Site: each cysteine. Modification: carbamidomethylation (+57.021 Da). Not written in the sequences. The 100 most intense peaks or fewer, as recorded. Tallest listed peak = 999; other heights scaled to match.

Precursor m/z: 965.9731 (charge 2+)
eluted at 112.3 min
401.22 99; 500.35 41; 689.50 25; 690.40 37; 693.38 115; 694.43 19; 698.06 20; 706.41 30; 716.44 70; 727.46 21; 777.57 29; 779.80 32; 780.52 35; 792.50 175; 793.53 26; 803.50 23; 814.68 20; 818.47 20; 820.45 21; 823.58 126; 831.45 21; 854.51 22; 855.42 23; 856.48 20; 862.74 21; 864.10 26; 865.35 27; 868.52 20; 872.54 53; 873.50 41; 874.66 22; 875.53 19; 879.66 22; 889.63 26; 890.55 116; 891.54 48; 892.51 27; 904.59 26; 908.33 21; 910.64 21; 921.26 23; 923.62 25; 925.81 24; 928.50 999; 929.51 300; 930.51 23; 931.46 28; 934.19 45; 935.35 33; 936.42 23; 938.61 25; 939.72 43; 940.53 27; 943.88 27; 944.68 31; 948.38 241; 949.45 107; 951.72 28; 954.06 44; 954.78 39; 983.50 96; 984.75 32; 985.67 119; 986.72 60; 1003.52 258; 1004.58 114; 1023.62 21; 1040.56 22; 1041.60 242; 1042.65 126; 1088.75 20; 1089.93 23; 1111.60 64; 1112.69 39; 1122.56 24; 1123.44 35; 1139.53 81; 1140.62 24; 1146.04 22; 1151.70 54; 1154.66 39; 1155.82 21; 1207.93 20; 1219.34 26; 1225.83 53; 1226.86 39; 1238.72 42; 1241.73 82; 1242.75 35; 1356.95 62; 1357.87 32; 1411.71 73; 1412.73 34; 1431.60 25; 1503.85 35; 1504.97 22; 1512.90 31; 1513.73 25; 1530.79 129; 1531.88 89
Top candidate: LGEQFDSLLPDSEVPER - 99%
Formula: C84H131N21O31
Mass error: -0.2 ppm
Bonds covered: 9 of 16
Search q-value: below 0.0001
Protein match: Peptidase T (pepT, A6QF52)
Organism: Staphylococcus aureus
Precursor neutral mass: 1929.932 Da
Residues whose order the peaks leave open: L1-Q4, F5-D6, S12-E13, P15-R17
Assignments: 401.22 is y3, 500.35 is y4, 690.40 is b6, 716.44 is y6, 831.45 is y7, 890.55 is b8, 891.54 is b8+i, 928.50 is y8, 929.51 is y8+i, 985.67 is b9-H2O, 986.72 is b9-H2O+i, 1003.52 is b9, 1004.58 is b9+i, 1023.62 is y9-H2O, 1041.60 is y9, 1042.65 is y9+i, 1154.66 is y10, 1155.82 is y10+i, 1241.73 is y11, 1242.75 is y11+i, 1503.85 is y13, 1504.97 is y13+i, 1530.79 is b14, 1531.88 is b14+i

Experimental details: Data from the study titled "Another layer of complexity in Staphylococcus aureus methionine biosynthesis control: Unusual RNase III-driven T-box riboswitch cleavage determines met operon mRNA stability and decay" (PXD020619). Origin (species): Staphylococcus aureus subsp. aureus str. Newman. Conditions of this sample: strain: Newman; material: cells; medium: chemically defined medium without methionine; treatment: methionine addition after methionine deprivation; dose: 10 mM methionine; time: 60 min after methionine addition; method: Orbitrap Elite, label-free. Digestion was done with trypsin. Tandem mass spectra were obtained by CID. Fragment tolerance: 0.5 m/z.